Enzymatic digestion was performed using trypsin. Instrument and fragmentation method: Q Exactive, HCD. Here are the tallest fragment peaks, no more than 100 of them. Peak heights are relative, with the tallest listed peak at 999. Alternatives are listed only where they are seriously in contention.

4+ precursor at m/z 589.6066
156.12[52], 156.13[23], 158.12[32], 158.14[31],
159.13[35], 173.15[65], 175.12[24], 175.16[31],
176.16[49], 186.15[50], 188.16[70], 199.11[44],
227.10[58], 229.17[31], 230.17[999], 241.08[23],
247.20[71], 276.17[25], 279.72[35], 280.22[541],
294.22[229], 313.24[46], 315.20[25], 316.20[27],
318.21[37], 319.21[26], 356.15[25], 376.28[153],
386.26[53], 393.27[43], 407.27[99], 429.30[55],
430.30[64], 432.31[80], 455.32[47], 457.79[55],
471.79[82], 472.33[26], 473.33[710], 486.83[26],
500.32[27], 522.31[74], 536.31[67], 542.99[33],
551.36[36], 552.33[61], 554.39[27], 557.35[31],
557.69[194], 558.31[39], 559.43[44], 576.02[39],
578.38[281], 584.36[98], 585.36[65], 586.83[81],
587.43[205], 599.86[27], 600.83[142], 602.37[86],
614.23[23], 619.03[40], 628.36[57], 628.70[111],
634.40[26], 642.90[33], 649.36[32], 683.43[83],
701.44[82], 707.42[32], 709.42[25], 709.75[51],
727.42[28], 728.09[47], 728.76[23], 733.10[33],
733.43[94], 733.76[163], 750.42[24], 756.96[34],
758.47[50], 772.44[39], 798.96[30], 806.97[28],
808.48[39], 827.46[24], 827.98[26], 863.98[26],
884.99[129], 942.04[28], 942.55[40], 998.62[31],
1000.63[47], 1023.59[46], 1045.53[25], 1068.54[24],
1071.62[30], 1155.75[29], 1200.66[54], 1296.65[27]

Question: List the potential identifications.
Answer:
- (+229.16)-K(+229.16)PEEEEPK(+229.16)VEPK(+229.16)	0.99

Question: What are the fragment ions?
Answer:
- cleaved tag, 230.17
- y2, 473.33
- y6^2, 578.38
- b1^2, 294.22
- b1, 587.43
- y1, 376.28
- b6^2, 600.83
- y11^2, 884.99
- b10^3 M+1, 628.70
- b3^2, 407.27
- y3-H2O, 584.36
- y3, 602.37
- y4-H2O, 683.43
- y4, 701.44
- b4^2, 471.79
- b5^2, 536.31
- b8^3, 552.33
- b10^3, 628.36
- b6, 1200.66
- y2-H2O, 455.32
- a1, 559.43
- y7^2, 642.90
- y8^2, 707.42
- b7^2, 649.36
- b5, 1071.62
- y6, 1155.75
- b10^2, 942.04
- internal PK(+229.16)V, 554.39
- b8^2, 827.98
- internal PEE, 356.15
- y10-H2O^2, 827.46
- internal PEEEE, 614.23

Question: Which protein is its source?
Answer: Titin (Ttn, A2ASS6), residues 12747 to 12758.